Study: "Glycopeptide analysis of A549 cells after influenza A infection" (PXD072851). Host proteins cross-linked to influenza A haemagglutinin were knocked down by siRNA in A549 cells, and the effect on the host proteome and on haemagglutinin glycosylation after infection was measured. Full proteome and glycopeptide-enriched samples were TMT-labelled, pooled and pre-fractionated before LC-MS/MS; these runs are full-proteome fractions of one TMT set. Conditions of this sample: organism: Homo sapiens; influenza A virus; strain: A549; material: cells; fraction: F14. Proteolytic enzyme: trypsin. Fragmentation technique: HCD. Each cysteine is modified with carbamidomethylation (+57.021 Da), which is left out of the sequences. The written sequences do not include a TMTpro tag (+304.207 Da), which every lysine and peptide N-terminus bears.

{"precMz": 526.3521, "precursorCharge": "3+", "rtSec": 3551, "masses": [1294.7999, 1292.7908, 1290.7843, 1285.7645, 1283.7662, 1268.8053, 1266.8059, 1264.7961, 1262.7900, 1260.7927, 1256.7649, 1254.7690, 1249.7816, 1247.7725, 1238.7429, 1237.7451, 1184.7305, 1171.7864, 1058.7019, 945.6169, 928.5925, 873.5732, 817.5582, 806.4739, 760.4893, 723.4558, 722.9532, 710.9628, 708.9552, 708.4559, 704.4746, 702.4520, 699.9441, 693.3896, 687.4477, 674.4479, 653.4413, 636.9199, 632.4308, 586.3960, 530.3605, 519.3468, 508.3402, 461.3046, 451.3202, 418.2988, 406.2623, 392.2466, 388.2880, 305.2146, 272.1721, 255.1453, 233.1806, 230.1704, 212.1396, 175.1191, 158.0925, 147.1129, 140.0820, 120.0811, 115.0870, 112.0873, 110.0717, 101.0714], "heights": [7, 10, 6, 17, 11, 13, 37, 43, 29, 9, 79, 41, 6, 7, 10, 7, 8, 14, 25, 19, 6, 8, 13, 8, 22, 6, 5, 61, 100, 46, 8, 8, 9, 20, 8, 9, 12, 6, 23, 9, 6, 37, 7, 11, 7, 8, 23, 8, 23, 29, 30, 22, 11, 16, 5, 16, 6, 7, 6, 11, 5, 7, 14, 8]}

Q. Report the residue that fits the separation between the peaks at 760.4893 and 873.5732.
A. The gap is 113.0839, which matches leucine or isoleucine (L/I), residue mass 113.0841.

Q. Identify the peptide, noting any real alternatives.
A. TIIQLKPR
Probability correct: 99%

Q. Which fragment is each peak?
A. 519.3468 [b2]; 272.1721 [y2]; 305.2146 [tag ion]; 1058.7019 [y6]; 406.2623 [b1]; 632.4308 [b3]; 760.4893 [b4]; 255.1453 [y2-NH3]; 945.6169 [y5]; 175.1191 [y1]; 1171.7864 [y7]; 817.5582 [y4]; 653.4413 [b6++]; 674.4479 [internal QLK]; 586.3960 [y7++]; 704.4746 [y3]; 873.5732 [b5]; 101.0714 [Q immonium]; 687.4477 [y3-NH3]; 112.0873 [R-NH3 immonium]; 928.5925 [y5-NH3]; 158.0925 [y1-NH3]